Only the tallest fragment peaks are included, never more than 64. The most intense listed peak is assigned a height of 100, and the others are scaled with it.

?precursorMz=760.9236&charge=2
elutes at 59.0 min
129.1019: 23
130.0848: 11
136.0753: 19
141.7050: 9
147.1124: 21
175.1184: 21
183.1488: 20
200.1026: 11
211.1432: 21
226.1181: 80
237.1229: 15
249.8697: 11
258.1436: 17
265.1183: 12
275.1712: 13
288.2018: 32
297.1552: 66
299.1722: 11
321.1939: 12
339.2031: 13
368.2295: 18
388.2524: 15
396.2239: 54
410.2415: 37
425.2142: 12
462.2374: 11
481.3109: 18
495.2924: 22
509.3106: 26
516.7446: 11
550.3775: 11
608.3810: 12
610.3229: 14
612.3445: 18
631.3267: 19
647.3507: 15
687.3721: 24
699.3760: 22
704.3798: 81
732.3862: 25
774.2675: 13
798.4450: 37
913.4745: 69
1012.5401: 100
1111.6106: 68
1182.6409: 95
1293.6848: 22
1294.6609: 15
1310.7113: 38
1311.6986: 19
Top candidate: IPQAVVDVSSHLQK
Probability: 0.99
Formula: C67H113N19O21 | Mass error: -2.1 ppm | Matched intensity: 79% | Cleavages seen: 12 of 13 | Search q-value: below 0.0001 | Source protein: Volume-regulated anion channel subunit LRRC8C (LRRC8C, Q8TDW0) | Observed mass: 1519.833 Da | Order not fixed by the main ion series: S10-H11
Fragment assignments: y_1 = 147.1124; y_2 = 275.1712; y_3 = 388.2524; y_5 = 612.3445; y_6 = 699.3760; y_7 = 798.4450; y_8 = 913.4745; y_9 = 1012.5401; y_10 = 1111.6106; y_11 = 1182.6409; y_12 = 1310.7113; y_13^2 = 704.3798; b_2 = 211.1432; b_3 = 339.2031; b_4 = 410.2415; b_5 = 509.3106; b_6 = 608.3810; y_1-H2O = 129.1019; y_1-NH3 = 130.0848; y_2-NH3 = 258.1436; y_12-NH3 = 1293.6848; y_12-NH3^2 = 647.3507; b_3-H2O = 321.1939; a_2 = 183.1488; a_5 = 481.3109; int. QA = 200.1026; int. PQ = 226.1181; int. PQA = 297.1552; int. QAV = 299.1722; int. PQAV = 396.2239; int. SSHL = 425.2142; int. PQAVV = 495.2924

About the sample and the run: Source organism: Homo sapiens. Experimental condition: material: retinal pigment epithelium, organelle-enriched fraction; clinical group: no AMD (Minnesota Grading System stage 1). The protease used was trypsin. Acquisition instrument: Orbitrap Fusion Lumos.